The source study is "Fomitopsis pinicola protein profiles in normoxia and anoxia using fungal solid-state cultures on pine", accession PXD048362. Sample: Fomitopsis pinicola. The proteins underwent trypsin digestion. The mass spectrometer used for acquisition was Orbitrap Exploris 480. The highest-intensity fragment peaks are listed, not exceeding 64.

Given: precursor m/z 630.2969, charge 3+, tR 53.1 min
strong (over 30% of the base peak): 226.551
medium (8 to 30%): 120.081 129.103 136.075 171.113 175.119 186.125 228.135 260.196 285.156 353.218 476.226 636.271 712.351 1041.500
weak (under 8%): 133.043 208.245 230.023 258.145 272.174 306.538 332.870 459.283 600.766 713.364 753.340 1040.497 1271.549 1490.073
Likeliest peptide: LGNVYAAC(cam)GDGVHVWDR (0.99)
PTMs: carbamidomethylation on C8
Formula: C82H121N25O25S
Backbone bonds with an ion: 9 of 16
Source protein: SMP-30/Gluconolactonase/LRE-like region domain-containing protein (FOMPIDRAFT_1133117, S8DNY4)
Precursor neutral mass: 1887.869 Da
Residues whose order the peaks leave open: L1-G2, Y5-A6, G9-V12, H13-V14, W15-D16
Labelled peaks: 175.119 y1+; 476.226 y3+; 712.351 y5+; 1040.497 y9+; 600.766 y10++; 1271.549 y11+; 636.271 y11++; 753.340 y13++; 171.113 b2+; 285.156 b3+; 133.043 Imm-C(cam); 136.075 Imm-Y